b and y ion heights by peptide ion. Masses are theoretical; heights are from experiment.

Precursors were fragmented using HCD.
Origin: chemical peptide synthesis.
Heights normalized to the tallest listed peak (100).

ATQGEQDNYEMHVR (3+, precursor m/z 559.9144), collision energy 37
173.092 29 b2
175.119 63 y1
206.127 10 y3++
274.187 55 y2
411.246 65 y3
417.700 17 y6++
542.287 100 y4
671.329 91 y5
834.393 51 y6
948.436 43 y7
1063.463 46 y8

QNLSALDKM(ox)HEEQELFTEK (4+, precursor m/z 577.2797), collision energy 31
147.113 62 y1
243.109 6 b2
262.639 8 y4++
276.155 24 y2
377.203 54 y3
524.271 100 y4
621.965 15 y15+++
637.356 38 y5
645.304 24 y10++
650.975 27 y16+++
688.670 6 y17+++
706.827 8 b12++
718.822 6 y11++
726.684 6 y18+++
742.373 7 b7
766.398 25 y6
840.383 22 y13++
894.457 17 y7
896.925 20 y14++
975.959 10 y16++
1023.499 7 y8
1152.542 6 y9

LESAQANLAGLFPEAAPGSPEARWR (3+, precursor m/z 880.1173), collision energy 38
175.119 44 y1
243.134 100 b2
294.672 5 y4++
330.166 44 b3
361.198 18 y2
401.203 11 b4
407.720 5 y6++
451.236 2 y7++
479.746 3 y8++
517.299 3 y3
528.273 59 y9++
529.262 12 b5
563.791 15 y10++
588.336 35 y4
599.310 45 y11++
600.299 11 b6
663.831 4 y12++
712.357 82 y13++
714.342 3 b7
785.892 32 y14++
814.432 11 y6
827.426 3 b8
842.434 9 y15++
870.944 48 y16++
898.463 4 b9
901.464 5 y7
906.463 57 y17++
958.485 2 y8
963.005 22 y18++
1020.026 32 y19++
1055.538 68 y9
1055.545 68 y20++
1119.574 12 y21++
1126.575 11 y10
1155.093 8 y22++
1197.612 9 y11
1198.609 23 y23++
1263.130 2 y24++
1326.655 3 y12
1423.708 24 y13
1570.776 5 y14
1740.882 2 y16

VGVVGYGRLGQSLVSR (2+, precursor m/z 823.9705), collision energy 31
175.119 98 y1
256.166 100 b3
262.151 30 y2
561.336 11 y5
587.322 27 b12++
696.391 13 y13++
746.416 57 y7
788.441 40 b8
859.500 63 y8
1286.722 29 b13
1490.844 15 y14

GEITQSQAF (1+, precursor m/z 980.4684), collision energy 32
166.086 29 y1
187.071 68 b2
237.123 13 y2
300.155 74 b3
365.182 25 y3
401.203 100 b4
452.214 22 y4
529.262 18 b5
580.273 19 y5
616.294 22 b6
681.320 5 y6
744.352 4 b7
815.389 9 b8

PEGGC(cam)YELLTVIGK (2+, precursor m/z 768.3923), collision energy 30
147.113 30 y1
204.134 100 y2
227.103 85 b2
284.124 25 b3
317.218 62 y3
341.146 21 b4
416.287 28 y4
517.334 32 y5
630.419 21 y6
743.503 13 y7
793.282 19 b7
872.545 18 y8
906.366 25 b8
1019.450 24 b9
1035.609 30 y9
1120.498 19 b10
1219.566 18 b11
1252.661 13 y11
1309.682 66 y12
1438.725 19 y13

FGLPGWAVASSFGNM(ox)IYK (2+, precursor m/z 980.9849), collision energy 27
147.113 5 y1
205.097 6 b2
310.176 9 y2
318.181 4 b3
423.260 2 y3
472.255 4 b5
658.335 12 b6
684.339 4 y5
729.372 12 b7
741.360 11 y6
822.398 100 y15++
828.440 9 b8
878.940 8 y16++
888.428 9 y7
899.477 5 b9
975.460 11 y8
1062.492 28 y9
1133.530 44 y10
1232.598 26 y11
1303.635 25 y12
1489.714 5 y13
1546.736 4 y14
1643.789 8 y15

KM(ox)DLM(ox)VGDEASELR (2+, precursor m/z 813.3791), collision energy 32
175.119 26 y1
276.138 13 b2
288.203 50 y2
391.165 12 b3
410.196 1 y7++
417.246 6 y3
488.241 1 y9++
561.758 2 y10++
575.315 21 y5
651.284 4 b5
704.357 48 y6
750.352 6 b6
819.384 15 y7
876.406 100 y8
922.401 4 b8
975.474 62 y9
1051.443 1 b9
1122.510 22 y10
1235.594 11 y11
1338.555 2 b12
1350.621 18 y12

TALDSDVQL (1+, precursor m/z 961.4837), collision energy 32
173.092 65 b2
260.160 36 y2
286.176 37 b3
401.203 57 b4
603.262 100 b6
702.330 22 b7

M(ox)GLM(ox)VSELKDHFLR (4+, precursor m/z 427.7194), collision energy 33
175.119 58 y1
205.064 13 b2
218.139 10 y3++
286.669 18 y4++
288.203 43 y2
310.184 23 y7+++
318.148 41 b3
344.182 16 y5++
353.198 10 y8+++
382.208 14 y9+++
408.230 56 y6++
415.231 9 y10+++
435.271 59 y3
464.772 71 y7++
529.293 25 y8++
572.330 79 y4
572.809 100 y9++
622.343 23 y10++
687.357 89 y5
695.861 8 y11++
815.452 29 y6
928.536 11 y7

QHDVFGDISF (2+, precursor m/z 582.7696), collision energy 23
166.086 65 y1
253.118 100 y2
366.202 6 y3
381.152 2 b3
400.172 9 b7++
456.714 12 b8++
480.220 4 b4
481.229 2 y4
500.230 29 b9++
538.251 2 y5
627.289 8 b5
684.310 2 b6
685.319 2 y6
799.337 36 b7
912.421 93 b8
999.453 31 b9

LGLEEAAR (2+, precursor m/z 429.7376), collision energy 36
171.113 33 b2
175.119 44 y1
246.156 9 y2
284.197 3 b3
288.143 1 y5++
317.193 43 y3
344.685 1 y6++
413.239 1 b4
446.236 67 y4
575.278 80 y5
688.362 26 y6
745.384 100 y7

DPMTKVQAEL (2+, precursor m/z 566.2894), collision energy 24
132.102 87 y1
213.087 28 b2
261.145 11 y2
332.182 19 y3
436.221 13 b8++
445.175 18 b4
460.240 19 y4
460.250 19 y8++
500.742 100 b9++
508.776 35 y9++
672.339 13 b6
687.404 21 y6
788.451 53 y7
800.397 26 b7
871.434 37 b8
919.492 36 y8
1000.477 35 b9

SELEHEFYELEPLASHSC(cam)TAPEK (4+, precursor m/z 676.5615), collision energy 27
147.113 6 y1
217.082 8 b2
373.208 10 y3
433.212 23 y12+++
465.211 2 y8++
508.727 2 y9++
518.225 2 b8++
544.245 11 y10++
582.746 7 b9++
600.788 8 y11++
611.289 3 y16+++
639.288 6 b10++
649.314 100 y12++
703.809 2 b11++
705.324 12 y6
713.835 10 y13++
725.310 4 b6
770.377 9 y14++
792.356 4 y7
829.721 4 y21+++
834.898 3 y15++
872.378 11 b7
1016.447 3 y9
1035.442 8 b8
1087.484 4 y10
1164.484 20 b9
1277.568 5 b10